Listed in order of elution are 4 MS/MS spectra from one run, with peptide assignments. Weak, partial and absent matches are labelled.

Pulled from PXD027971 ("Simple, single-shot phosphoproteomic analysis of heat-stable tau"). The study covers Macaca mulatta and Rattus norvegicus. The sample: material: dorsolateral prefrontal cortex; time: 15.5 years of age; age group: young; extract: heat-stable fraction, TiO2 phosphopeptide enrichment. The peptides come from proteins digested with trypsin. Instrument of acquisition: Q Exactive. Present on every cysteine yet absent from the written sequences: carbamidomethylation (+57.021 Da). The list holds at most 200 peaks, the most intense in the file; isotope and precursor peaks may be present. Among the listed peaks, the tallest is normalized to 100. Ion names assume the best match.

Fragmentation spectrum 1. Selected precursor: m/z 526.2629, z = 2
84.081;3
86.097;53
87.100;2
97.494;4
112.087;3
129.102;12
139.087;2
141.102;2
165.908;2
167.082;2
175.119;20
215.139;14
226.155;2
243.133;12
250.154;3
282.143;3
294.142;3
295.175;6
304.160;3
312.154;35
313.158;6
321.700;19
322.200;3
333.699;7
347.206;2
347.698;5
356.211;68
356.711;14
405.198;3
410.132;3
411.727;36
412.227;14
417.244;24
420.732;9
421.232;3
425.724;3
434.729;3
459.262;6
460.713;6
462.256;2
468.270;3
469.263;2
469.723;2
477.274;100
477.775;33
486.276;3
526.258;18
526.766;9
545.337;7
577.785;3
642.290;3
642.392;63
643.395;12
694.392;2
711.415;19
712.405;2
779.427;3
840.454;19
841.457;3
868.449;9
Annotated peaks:
* 84.081 = imm(K-NH3)
* 86.097 = imm(L/I)
* 87.100 = imm(L/I) isotope
* 112.087 = imm(R-NH3)
* 175.119 = y1
* 215.139 = a2
* 226.155 = internal-PK
* 243.133 = b2
* 304.160 = y2
* 312.154 = b3-H3PO4
* 313.158 = b3-H3PO4 isotope
* 321.700 = y5 2+
* 322.200 = y5 2+ isotope
* 356.211 = y6-H3PO4 2+
* 356.711 = y6-H3PO4 2+ isotope
* 405.198 = y6 2+
* 410.132 = b3
* 417.244 = y3
* 420.732 = y7-H3PO4 2+
* 421.232 = y7-H3PO4 2+ isotope
* 460.713 = y7-H2O 2+
* 469.723 = y7 2+
* 477.274 = parent-H3PO4 2+
* 477.775 = parent-H3PO4 2+ isotope
* 526.258 = parent 2+
* 545.337 = y4
* 642.392 = y5
* 643.395 = y5 isotope
* 711.415 = y6-H3PO4
* 779.427 = b7-H3PO4
* 840.454 = y7-H3PO4
* 841.457 = y7-H3PO4 isotope
Assignment: IES(ph)PKLER (confidence 0.99)

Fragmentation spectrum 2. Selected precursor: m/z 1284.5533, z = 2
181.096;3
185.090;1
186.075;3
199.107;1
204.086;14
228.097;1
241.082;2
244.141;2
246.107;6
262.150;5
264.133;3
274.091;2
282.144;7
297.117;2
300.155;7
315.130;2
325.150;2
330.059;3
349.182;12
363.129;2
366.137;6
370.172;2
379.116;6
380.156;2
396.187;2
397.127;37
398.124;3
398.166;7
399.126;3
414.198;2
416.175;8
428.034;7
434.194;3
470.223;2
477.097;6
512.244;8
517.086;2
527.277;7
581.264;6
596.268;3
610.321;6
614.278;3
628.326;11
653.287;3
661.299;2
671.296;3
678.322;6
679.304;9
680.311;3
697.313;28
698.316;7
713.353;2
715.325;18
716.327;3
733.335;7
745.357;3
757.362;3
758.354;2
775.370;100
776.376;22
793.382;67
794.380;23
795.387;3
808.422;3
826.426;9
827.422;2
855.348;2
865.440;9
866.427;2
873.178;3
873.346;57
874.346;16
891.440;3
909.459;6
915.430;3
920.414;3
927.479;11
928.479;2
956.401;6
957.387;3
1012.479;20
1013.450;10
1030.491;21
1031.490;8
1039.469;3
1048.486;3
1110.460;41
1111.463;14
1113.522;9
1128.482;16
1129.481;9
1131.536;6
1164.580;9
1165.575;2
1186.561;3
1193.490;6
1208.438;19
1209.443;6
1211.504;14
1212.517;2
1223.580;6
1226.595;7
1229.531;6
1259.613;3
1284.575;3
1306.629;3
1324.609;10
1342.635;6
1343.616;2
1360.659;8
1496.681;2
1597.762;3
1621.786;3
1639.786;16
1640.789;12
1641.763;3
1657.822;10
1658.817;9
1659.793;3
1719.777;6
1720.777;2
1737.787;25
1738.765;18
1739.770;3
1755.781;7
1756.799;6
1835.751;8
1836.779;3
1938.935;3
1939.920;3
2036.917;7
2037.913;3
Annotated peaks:
* 181.096 = internal-TP-H2O
* 199.107 = internal-TP
* 228.097 = b3-H2O
* 244.141 = y2-H2O
* 246.107 = b3
* 262.150 = y2
* 282.144 = internal-TPT-H2O
* 300.155 = internal-TPT
* 315.130 = b4-H2O
* 349.182 = y3
* 414.198 = internal-PGSTA
* 416.175 = b5-H2O
* 434.194 = b5
* 512.244 = y4
* 581.264 = y5-H3PO4
* 614.278 = b7-H2O
* 678.322 = y6-H3PO4
* 715.325 = b8-H2O
* 716.327 = b8-H2O isotope
* 733.335 = b8
* 775.370 = y7-H3PO4
* 776.376 = y7-H3PO4 isotope
* 855.348 = y7-H2O
* 873.346 = y7
* 874.346 = y7 isotope
* 1030.491 = y10-H3PO4
* 1031.490 = y10-H3PO4 isotope
* 1110.460 = y10-H2O
* 1111.463 = y10-H2O isotope
* 1128.482 = y10
* 1129.481 = y10 isotope
* 1211.504 = y11-H3PO4
* 1212.517 = y11-H3PO4 isotope
* 1259.613 = b14
* 1342.635 = b15-H3PO4
* 1496.681 = y14-H3PO4
* 1597.762 = b18-H3PO4
* 1737.787 = y17-H3PO4
* 1835.751 = y17
* 2036.917 = y20-H3PO4
* 2037.913 = y20-H3PO4 isotope
Assignment: SGTSTPTTPGSTAIT(ph)PGTPPS(ph)YSSR (confidence 0.65); SGTSTPTTPGSTAITPGT(ph)PPSYS(ph)SR (confidence 0.10); SGTSTPTTPGSTAITPGT(ph)PPS(ph)YSSR (confidence 0.10); SGTSTPTTPGST(ph)AITPGTPPS(ph)YSSR (confidence 0.05)
Positional isomers that this scan does not fully resolve.

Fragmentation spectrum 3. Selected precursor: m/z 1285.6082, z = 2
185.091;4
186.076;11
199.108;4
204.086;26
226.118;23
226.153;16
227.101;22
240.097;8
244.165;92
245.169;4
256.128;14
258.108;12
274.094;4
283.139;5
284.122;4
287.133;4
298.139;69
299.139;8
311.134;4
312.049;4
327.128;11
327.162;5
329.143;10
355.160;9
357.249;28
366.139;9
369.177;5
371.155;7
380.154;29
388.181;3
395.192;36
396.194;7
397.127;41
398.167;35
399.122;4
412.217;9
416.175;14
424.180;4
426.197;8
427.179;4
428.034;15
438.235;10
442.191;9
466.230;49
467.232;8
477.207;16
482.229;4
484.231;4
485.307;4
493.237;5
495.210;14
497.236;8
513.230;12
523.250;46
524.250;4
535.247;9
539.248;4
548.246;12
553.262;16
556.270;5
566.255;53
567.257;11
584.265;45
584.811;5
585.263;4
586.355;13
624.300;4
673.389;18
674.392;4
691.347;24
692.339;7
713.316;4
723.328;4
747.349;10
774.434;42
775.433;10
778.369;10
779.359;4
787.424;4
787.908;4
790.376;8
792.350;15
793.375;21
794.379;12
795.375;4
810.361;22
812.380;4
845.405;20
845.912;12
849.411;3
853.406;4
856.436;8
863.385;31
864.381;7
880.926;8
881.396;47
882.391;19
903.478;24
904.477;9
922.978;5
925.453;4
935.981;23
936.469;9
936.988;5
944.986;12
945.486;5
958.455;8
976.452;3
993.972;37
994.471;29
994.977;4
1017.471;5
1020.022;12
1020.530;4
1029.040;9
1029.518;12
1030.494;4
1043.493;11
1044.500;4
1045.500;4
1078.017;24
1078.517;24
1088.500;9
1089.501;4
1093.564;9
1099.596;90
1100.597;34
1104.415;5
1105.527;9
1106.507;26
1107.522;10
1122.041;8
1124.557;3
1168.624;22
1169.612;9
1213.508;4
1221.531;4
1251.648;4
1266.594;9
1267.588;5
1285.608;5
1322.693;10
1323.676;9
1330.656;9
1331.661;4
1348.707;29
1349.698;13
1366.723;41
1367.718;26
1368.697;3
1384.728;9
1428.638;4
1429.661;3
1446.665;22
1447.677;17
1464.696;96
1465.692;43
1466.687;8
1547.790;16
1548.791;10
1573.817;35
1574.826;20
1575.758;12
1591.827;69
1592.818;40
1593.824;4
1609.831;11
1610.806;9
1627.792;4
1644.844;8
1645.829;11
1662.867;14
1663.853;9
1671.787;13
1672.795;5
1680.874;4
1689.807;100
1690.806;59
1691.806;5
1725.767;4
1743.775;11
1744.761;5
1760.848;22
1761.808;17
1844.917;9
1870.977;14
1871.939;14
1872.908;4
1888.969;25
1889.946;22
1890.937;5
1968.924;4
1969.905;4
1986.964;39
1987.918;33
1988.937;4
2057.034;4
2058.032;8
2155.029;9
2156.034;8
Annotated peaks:
* 185.091 = internal-SP
* 199.108 = internal-PT
* 226.118 = internal-PQ
* 226.153 = y2-H2O
* 227.101 = internal-PE
* 240.097 = b3-H2O
* 244.165 = y2
* 245.169 = y2 isotope
* 256.128 = internal-ASP
* 258.108 = b3
* 287.133 = internal-GAAS
* 298.139 = internal-APE
* 299.139 = internal-APE isotope
* 311.134 = b4-H2O
* 329.143 = b4
* 357.249 = y3
* 369.177 = internal-APEA
* 388.181 = a5
* 395.192 = internal-PAPE
* 396.194 = internal-PAPE isotope
* 398.167 = b5-H2O
* 416.175 = b5
* 426.197 = internal-EAPQ
* 466.230 = internal-PAPEA
* 467.232 = internal-PAPEA isotope
* 485.307 = y4
* 513.230 = b6
* 523.250 = internal-PEAPQ
* 524.250 = internal-PEAPQ isotope
* 556.270 = a7
* 566.255 = b7-H2O
* 567.257 = b7-H2O isotope
* 584.265 = b7
* 585.263 = b7 isotope
* 586.355 = y5
* 673.389 = y6
* 674.392 = y6 isotope
* 774.434 = y7
* 775.433 = y7 isotope
* 792.350 = b9-H2O
* 810.361 = b9
* 845.405 = y15 2+
* 845.912 = y15 2+ isotope
* 853.406 = a10
* 863.385 = b10-H2O
* 880.926 = y16 2+
* 881.396 = b10
* 903.478 = y8
* 904.477 = y8 isotope
* 944.986 = y18-H3PO4 2+
* 945.486 = y18-H3PO4 2+ isotope
* 993.972 = y18 2+
* 994.471 = y18 2+ isotope
* 994.977 = y18 2+ 2nd isotope
* 1078.017 = y20 2+
* 1078.517 = a12
* 1088.500 = b12-H2O
* 1089.501 = b12-H2O isotope
* 1099.596 = y10
* 1100.597 = y10 isotope
* 1106.507 = b12
* 1168.624 = y11-H3PO4
* 1266.594 = y11
* 1267.588 = y11 isotope
* 1285.608 = parent 2+
* 1366.723 = y13-H3PO4
* 1367.718 = y13-H3PO4 isotope
* 1464.696 = y13
* 1465.692 = y13 isotope
* 1466.687 = y13 2nd isotope
* 1591.827 = y15-H3PO4
* 1592.818 = y15-H3PO4 isotope
* 1593.824 = y15-H3PO4 2nd isotope
* 1662.867 = y16-H3PO4
* 1671.787 = y15-H2O
* 1672.795 = y15-H2O isotope
* 1689.807 = y15
* 1690.806 = y15 isotope
* 1691.806 = y15 2nd isotope
* 1760.848 = y16
* 1888.969 = y18-H3PO4
* 1968.924 = y18-H2O
* 1987.918 = b21-H3PO4
* 1988.937 = b21-H3PO4 isotope
* 2057.034 = y20-H3PO4
* 2058.032 = y20-H3PO4 isotope
* 2155.029 = y20
* 2156.034 = y20 isotope
Assignment: EGAASPAPEAPQPTS(ph)PVETSTQLPK (confidence 0.98)

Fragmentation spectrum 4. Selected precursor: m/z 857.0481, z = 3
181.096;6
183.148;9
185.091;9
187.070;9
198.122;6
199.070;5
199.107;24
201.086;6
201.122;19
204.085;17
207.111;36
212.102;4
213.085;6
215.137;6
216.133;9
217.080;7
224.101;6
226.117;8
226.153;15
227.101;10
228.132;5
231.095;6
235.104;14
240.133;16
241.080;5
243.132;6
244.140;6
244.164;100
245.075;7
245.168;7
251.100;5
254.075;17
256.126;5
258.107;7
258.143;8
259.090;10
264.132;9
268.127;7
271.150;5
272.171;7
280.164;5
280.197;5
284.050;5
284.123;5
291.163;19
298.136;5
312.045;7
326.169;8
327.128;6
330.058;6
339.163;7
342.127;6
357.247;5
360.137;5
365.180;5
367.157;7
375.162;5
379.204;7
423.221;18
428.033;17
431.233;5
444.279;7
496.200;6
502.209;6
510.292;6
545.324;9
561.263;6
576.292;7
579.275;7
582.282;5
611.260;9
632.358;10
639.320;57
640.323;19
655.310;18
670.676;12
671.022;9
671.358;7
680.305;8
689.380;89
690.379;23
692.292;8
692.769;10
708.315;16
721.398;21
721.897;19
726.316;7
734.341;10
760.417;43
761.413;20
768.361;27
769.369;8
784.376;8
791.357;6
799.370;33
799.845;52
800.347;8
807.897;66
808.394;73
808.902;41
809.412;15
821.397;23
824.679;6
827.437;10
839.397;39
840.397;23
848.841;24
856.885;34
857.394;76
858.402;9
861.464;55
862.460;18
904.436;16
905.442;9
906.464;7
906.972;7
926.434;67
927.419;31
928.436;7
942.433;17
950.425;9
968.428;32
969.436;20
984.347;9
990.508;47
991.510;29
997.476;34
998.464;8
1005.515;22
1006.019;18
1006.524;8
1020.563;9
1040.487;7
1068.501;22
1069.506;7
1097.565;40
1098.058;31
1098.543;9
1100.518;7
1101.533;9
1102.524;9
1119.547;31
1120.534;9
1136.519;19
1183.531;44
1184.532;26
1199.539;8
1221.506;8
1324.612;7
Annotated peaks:
* 207.111 = a2
* 226.153 = y2-H2O
* 235.104 = b2
* 244.164 = y2
* 245.168 = y2 isotope
* 342.127 = internal-EET-H2O
* 357.247 = y3
* 360.137 = internal-EET
* 431.233 = y9 2+
* 444.279 = y4
* 545.324 = y5
* 561.263 = b5-H2O
* 579.275 = b5
* 632.358 = y6
* 689.380 = y7
* 690.379 = y7 isotope
* 708.315 = b6
* 760.417 = y8
* 761.413 = y8 isotope
* 821.397 = b7
* 861.464 = y9
* 862.460 = y9 isotope
* 904.436 = b8-CH4SO
* 905.442 = b8-CH4SO isotope
* 950.425 = b8-H2O
* 968.428 = b8
* 969.436 = b8 isotope
* 990.508 = y10
* 991.510 = y10 isotope
* 1101.533 = y11-H2O
* 1119.547 = y11
Assignment: SFSKEELM(ox)SS(ph)DLEETAGSTSLPK (confidence 0.50); SFSKEELM(ox)S(ph)SDLEETAGSTSLPK (confidence 0.45)
Positional isomers that this scan does not fully resolve.